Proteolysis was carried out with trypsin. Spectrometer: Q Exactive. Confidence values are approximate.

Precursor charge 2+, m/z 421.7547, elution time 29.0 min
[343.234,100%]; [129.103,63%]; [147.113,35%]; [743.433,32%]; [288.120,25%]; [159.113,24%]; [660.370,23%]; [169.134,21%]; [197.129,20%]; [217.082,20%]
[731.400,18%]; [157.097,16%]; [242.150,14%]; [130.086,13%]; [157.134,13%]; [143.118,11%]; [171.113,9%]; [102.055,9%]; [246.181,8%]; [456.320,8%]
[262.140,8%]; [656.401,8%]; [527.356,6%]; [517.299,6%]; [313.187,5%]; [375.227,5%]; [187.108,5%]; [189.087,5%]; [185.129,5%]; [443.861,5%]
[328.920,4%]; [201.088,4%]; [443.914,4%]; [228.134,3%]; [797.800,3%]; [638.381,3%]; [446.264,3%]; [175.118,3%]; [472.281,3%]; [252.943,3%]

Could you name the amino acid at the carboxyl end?
Lysine, symbol K.

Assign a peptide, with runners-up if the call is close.
VSEALPVK 0.99

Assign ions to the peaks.
- y1, 147.113
- y2, 246.181
- y3, 343.234
- y4, 456.320
- y5, 527.356
- y6, 656.401
- y7, 743.433
- b2, 187.108
- y1-H2O, 129.103
- y1-NH3, 130.086
- y6-H2O, 638.381
- a2, 159.113
- int AL-CO, 157.134
- int PV-CO, 169.134
- int AL, 185.129
- int SE-CO, 189.087
- int PV, 197.129
- int EA, 201.088
- int SE, 217.082
- int SEA, 288.120
- E immonium, 102.055
Another precursor seems to contribute: GVAVAAIDK [z=2] - b2 157.097, b3 228.134, y2 262.140, y3 375.227, y4 446.264, y5 517.299